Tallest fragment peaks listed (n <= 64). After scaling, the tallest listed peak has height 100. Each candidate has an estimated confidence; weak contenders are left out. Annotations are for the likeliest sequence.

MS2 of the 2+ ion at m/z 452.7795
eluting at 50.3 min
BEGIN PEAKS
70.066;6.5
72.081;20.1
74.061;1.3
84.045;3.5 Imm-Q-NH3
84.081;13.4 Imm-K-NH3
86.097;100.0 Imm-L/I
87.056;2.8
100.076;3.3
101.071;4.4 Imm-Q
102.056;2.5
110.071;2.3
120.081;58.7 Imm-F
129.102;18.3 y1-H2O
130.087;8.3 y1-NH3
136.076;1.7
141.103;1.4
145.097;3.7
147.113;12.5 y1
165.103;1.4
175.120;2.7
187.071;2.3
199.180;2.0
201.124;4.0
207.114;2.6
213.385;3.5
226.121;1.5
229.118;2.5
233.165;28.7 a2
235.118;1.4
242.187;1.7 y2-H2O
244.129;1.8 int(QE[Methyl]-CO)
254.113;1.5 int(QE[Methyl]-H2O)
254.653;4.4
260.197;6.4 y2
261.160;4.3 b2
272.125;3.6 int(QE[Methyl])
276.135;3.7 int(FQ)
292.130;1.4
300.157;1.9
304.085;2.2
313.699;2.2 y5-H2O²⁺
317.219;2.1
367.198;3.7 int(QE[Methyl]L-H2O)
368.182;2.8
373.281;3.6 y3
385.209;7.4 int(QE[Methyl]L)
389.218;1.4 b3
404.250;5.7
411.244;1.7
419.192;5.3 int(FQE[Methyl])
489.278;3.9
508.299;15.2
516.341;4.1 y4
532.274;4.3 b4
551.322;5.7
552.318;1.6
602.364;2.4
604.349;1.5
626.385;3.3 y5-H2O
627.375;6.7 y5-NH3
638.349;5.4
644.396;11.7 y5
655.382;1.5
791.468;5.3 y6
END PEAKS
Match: LFQE[Methyl]LIK
Match confidence: 90%
Modifications: methylation on E4
Precursor mass error: +1.6 ppm
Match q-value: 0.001

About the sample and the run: Sample species: Maribacter sp. MAR_2009_72. Recorded for this sample: strain: MAR_2009_72 (DSM 29384); material: cells; medium: HaHa_100V with 0.3 g/L casamino acids; treatment: galactose; dose: 2 g/L; time: harvest at OD600 0.25. Digest: trypsin. Mass spectrometer Q Exactive HF, fragmentation HCD.